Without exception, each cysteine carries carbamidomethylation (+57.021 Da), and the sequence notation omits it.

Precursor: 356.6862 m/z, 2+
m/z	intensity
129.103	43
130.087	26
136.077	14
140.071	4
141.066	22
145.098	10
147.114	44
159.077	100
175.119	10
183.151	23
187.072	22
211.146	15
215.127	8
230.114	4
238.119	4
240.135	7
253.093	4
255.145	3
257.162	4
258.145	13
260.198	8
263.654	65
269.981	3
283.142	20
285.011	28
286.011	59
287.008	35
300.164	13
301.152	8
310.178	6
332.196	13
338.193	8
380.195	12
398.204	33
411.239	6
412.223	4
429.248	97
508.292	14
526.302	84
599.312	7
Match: DAPPGQK
ID confidence: very likely
PTMs: none
Calculated mass: 711.3552 Da
Cleavages seen: 4 of 6
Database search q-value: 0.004
Protein: Large ribosomal subunit protein uL2z (RPL8A, P46286)
Measured neutral mass: 711.358 Da
Order not fixed by the main ion series: D1-A2, G5-Q6
Assignments:
ion	m/z
y1-H2O	129.10
y1-NH3	130.09
y1	147.11
a2	159.08
b2	187.07
y4 2+	215.13
y5-NH3 2+	255.15
y2-H2O	257.16
y2-NH3	258.15
y5 2+	263.65
int(PGQ)	283.14
y3	332.20
int(PPGQ)	380.20
y4-H2O	411.24
y4-NH3	412.22
y4	429.25
y5	526.30

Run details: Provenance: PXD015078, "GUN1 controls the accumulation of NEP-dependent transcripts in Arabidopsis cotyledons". The analysed material came from Arabidopsis thaliana. The sample: strain: Col-0; genotype: wild type; material: seedlings (cotyledons); treatment: lincomycin; time: 6 days after sowing; extract: soluble protein fraction. Proteolysis: trypsin. Spectra were acquired on Q Exactive.